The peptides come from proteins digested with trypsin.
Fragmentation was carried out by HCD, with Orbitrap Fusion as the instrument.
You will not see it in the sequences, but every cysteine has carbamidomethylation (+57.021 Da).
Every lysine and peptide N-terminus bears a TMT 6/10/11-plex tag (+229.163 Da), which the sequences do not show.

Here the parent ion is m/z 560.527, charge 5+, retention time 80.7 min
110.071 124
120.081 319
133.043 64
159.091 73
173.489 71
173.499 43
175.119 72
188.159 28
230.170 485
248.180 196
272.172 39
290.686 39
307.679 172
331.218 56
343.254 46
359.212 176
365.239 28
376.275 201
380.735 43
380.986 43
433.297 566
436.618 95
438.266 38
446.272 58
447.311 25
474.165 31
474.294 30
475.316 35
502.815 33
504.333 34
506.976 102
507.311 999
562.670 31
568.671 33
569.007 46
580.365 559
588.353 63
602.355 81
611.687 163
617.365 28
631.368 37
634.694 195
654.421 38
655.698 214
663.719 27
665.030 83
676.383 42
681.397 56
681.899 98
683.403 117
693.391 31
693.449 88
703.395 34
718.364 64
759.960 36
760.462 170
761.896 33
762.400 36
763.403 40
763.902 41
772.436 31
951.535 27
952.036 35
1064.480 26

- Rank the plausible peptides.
  1. EPHKKPDPSECLLFGK [99%]

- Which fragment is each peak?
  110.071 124 immonium H
120.081 319 immonium F
133.043 64 immonium C(cam)
159.091 73 none
173.489 71 none
173.499 43 none
175.119 72 none
188.159 28 none
230.170 485 whole tag
248.180 196 none
272.172 39 none
290.686 39 y3^2
307.679 172 none
331.218 56 a1
343.254 46 none
359.212 176 b1
365.239 28 none
376.275 201 y1
380.735 43 none
380.986 43 none
433.297 566 y2
436.618 95 b5^3
438.266 38 none
446.272 58 none
447.311 25 none
474.165 31 PSEC internal
474.294 30 none
475.316 35 none
502.815 33 none
504.333 34 none
506.976 102 none
507.311 999 b7^3
562.670 31 none
568.671 33 b9^3
569.007 46 b9^3 iso1
580.365 559 y3
588.353 63 none
602.355 81 none
611.687 163 b10^3
617.365 28 none
631.368 37 none
634.694 195 none
654.421 38 b5^2
655.698 214 none
663.719 27 none
665.030 83 b11^3
676.383 42 none
681.397 56 none
681.899 98 none
683.403 117 none
693.391 31 none
693.449 88 y4
703.395 34 none
718.364 64 none
759.960 36 none
760.462 170 b7^2
761.896 33 none
762.400 36 none
763.403 40 none
763.902 41 none
772.436 31 none
951.535 27 none
952.036 35 none
1064.480 26 none

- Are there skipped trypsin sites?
  Yes: after K4 (1 in all).

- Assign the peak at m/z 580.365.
  That peak, m/z 580.365, is y3: the last 3 residues (FGK), charge 1+.

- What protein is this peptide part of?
  Branched-chain-amino-acid aminotransferase, mitochondrial (BCAT2, A0A8D1P2D0), residues 249 to 264.